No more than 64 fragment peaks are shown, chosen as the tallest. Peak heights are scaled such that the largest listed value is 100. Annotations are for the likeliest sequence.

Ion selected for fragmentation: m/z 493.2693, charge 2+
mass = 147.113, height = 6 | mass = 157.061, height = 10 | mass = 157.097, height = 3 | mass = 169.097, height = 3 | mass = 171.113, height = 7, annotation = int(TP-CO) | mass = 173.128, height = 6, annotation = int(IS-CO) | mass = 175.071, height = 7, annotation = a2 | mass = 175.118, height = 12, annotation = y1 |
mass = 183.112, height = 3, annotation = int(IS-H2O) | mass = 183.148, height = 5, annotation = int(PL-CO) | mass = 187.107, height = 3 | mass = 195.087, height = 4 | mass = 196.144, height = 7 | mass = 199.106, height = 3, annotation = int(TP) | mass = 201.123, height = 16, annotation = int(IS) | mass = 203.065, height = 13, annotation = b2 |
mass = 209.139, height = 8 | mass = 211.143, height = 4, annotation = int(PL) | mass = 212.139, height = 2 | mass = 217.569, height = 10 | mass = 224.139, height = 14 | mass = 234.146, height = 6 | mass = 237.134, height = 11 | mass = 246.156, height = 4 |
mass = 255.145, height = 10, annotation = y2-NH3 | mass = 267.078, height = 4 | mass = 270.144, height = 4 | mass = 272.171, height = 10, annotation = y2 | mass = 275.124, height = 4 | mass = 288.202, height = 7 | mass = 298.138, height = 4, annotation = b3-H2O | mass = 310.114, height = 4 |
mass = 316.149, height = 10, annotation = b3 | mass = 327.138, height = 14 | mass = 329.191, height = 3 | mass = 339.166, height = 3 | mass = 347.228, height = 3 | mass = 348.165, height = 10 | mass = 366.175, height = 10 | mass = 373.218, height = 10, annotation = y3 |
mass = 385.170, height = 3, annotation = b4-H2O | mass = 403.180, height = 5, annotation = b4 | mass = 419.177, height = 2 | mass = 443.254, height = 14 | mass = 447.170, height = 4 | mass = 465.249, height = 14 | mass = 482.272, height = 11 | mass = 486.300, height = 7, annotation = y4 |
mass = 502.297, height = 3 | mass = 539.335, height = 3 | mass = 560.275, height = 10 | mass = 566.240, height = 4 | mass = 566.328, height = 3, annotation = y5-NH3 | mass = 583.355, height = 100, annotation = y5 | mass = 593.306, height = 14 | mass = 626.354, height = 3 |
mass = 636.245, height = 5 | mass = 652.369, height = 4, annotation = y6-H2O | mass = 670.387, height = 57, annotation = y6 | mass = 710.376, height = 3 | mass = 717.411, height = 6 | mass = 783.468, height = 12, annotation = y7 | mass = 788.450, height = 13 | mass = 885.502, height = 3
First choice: SDISPLTPR
Confidence: 0.99
Precursor mass error: +0.0 ppm; Intensity explained: 54%; Backbone bonds with an ion: 7 of 8; Species: Homo sapiens; Observed mass: 984.524 Da; Residues the ladder does not order: S1-D2

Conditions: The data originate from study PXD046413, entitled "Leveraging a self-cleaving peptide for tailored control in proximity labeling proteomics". Source species: Homo sapiens. Experimental condition: material: cells; extract: streptavidin pull-down of biotinylated proteins. Proteins were proteolysed with trypsin. The spectra were recorded on Q Exactive HF. Where isotope peaks gave a fragment's charge, it was converted to its singly charged m/z.